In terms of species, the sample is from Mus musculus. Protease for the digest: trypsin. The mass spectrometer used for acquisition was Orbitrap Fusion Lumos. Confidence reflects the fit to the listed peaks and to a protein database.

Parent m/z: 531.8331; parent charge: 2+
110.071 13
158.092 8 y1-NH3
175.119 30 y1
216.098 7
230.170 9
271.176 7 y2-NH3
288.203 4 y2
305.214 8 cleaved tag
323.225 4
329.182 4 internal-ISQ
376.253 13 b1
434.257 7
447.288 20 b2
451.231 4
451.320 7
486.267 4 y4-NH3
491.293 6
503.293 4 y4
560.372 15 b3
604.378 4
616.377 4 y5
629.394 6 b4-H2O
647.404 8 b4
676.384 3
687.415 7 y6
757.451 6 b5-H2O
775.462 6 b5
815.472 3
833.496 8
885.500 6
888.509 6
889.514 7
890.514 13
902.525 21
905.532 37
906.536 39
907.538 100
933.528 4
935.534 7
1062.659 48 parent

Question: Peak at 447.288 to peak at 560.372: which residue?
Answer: Subtraction gives 113.084, which matches the residue mass of leucine or isoleucine (L/I) (113.084).

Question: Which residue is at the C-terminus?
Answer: Arginine, written R.

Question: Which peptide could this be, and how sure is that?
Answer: [+304.2071]-AAISQLR
Chance of being right: 99%

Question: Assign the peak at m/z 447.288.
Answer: The signal at m/z 447.288 corresponds to b2, namely the first 2 residues (AA), charge 1+.

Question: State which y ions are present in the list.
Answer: y1, y2, y4, y5 and y6.